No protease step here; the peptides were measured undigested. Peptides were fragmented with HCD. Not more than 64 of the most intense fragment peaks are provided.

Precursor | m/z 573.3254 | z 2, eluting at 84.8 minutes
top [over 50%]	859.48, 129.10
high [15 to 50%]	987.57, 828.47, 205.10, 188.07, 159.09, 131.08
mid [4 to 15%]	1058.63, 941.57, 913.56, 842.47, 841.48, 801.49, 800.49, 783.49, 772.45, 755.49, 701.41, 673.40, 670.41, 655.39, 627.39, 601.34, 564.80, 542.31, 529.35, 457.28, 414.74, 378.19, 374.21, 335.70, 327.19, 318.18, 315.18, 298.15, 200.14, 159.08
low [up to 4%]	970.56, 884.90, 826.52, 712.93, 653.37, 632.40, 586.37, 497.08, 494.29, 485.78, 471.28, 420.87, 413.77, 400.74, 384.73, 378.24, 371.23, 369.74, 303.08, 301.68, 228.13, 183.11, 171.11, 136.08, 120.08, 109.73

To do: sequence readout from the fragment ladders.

The neutral mass is 1144.636 Da for the 2+ precursor at m/z 573.3254.

Start at 19.018 (water plus a proton) and follow the y series from the C-terminus:
y1 205.10: +186.08 = W
y2 318.18: +113.08 = L/I
y? 701.41: +383.23 = unidentified residues
y? 772.45: +71.04 = A
y? 859.48: +87.03 = S
y? 987.57: +128.09 = K
What is left from the last y ion to MH+: 158.07 = possibly A + S, or G + T

b ladder, read from the N-terminal end, beginning with a proton (1.007):
b2 159.08: +158.07 = possibly A + S, or G + T
b4 374.21: +215.13 = possibly K + S
b6 601.34: +227.13 = possibly A + R, or L/I + N, or Q + V
b8 828.47: +227.13 = possibly A + R, or L/I + N, or Q + V
b9 941.57: +113.10 = L/I
Going from the last b ion to the whole peptide (MH+ minus water): 186.06 = W

Joining the ladders at b 601.34 and y 701.41: 156.10 = R

Combined: <gap 158.07>KSAR<gap 227.13>LW. These steps give only the mass of each gap. I and L are not distinguished.

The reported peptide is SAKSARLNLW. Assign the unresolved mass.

- SA: calculated 158.069, observed 158.07
- LN: calculated 227.127, observed 227.13
Peptide mass: 1144.635 Da (calculated).

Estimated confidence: 0.99
Assigned peaks:
  205.10 y1
  318.18 y2
  701.41 y5
  772.45 y6
  859.48 y7
  987.57 y8
  494.29 y8^2+
  159.08 b2
  374.21 b4
  601.34 b6
  828.47 b8
  414.74 b8^2+
  941.57 b9
  471.28 b9^2+
  841.48 y7-18
  842.47 y7-17
  970.56 y8-17
  485.78 y8-17^2+
  131.08 a2
  913.56 a9
  564.80 prec-17^2+
  200.14 int AK
  228.13 int LN
  315.18 int SAR
  159.09 Imm-W